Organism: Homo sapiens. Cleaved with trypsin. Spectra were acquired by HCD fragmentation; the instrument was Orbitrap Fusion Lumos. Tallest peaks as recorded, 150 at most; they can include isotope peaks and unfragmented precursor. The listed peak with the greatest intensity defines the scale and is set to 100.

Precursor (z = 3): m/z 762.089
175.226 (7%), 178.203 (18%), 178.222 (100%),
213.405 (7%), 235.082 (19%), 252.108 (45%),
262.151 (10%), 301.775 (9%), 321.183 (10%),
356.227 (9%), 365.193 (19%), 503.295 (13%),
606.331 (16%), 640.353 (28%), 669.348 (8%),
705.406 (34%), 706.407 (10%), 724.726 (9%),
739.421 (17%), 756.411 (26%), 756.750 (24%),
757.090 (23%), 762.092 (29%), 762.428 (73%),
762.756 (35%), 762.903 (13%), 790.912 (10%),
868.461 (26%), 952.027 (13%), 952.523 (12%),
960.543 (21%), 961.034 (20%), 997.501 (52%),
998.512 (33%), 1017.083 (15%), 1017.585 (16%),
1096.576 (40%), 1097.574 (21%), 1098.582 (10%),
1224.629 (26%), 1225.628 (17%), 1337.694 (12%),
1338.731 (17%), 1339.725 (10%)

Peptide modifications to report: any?
Yes: a diglycine remnant of ubiquitin on K7.

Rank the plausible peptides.
NHIQLVK[GG]LQVEEVHQLSR (99%)

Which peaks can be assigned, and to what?
762.43 [precursor³⁺ M+1], 997.50 [y8], 252.11 [b2], 1096.58 [y9], 762.76 [precursor³⁺ M+2], 705.41 [b6], 998.51 [y8 M+1], 762.09 [precursor³⁺], 640.35 [y5], 1224.63 [y10], 868.46 [y7], 756.41 [precursor-NH3³⁺], 756.75 [precursor-NH3³⁺ M+1], 757.09 [precursor-NH3³⁺ M+2], 1097.57 [y9 M+1], 960.54 [y15²⁺], 365.19 [b3], 235.08 [b2-NH3], 1225.63 [y10 M+1], 739.42 [y6], 606.33 [b5], 1017.59 [y16²⁺ M+1], 1017.08 [y16²⁺], 952.03 [y15-NH3²⁺], 503.30 [y4], 1337.69 [y11], 952.52 [y15-NH3²⁺ M+1], 262.15 [y2], 1098.58 [y9 M+2], 706.41 [b6 M+1], 356.23 [internal K[GG]L]